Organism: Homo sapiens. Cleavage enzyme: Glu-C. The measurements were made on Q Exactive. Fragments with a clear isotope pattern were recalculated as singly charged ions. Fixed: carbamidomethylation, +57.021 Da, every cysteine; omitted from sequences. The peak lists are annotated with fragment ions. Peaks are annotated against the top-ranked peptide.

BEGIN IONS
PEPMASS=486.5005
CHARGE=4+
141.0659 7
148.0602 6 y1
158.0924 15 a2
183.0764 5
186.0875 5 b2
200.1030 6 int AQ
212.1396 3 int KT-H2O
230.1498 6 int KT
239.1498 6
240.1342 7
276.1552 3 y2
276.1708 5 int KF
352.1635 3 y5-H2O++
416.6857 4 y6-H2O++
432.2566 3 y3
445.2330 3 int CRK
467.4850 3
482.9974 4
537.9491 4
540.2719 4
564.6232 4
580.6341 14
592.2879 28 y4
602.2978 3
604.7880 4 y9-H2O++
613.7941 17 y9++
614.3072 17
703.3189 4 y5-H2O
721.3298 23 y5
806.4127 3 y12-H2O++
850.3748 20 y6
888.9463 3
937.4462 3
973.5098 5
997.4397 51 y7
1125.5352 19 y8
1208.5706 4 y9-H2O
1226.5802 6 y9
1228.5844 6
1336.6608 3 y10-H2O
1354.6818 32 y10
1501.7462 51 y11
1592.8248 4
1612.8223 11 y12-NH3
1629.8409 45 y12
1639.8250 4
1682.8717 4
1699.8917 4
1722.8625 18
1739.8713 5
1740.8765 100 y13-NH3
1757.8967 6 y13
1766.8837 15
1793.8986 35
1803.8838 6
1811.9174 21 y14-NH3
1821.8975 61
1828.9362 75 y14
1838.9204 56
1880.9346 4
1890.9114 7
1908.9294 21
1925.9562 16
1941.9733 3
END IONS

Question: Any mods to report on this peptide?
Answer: None to report.

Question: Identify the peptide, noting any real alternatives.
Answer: NAQKFKTKFEECRKE (prob. 99%)

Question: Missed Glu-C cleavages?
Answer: Cleavage did not occur after E10 and E11; the total is 2.

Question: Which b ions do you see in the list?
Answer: b2.

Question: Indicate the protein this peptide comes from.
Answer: Ran-specific GTPase-activating protein (RANBP1, P43487), residues 147 to 161.

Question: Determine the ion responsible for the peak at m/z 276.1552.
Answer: m/z 276.1552 is labelled y2, which refers to the last 2 residues (KE), charge 1+.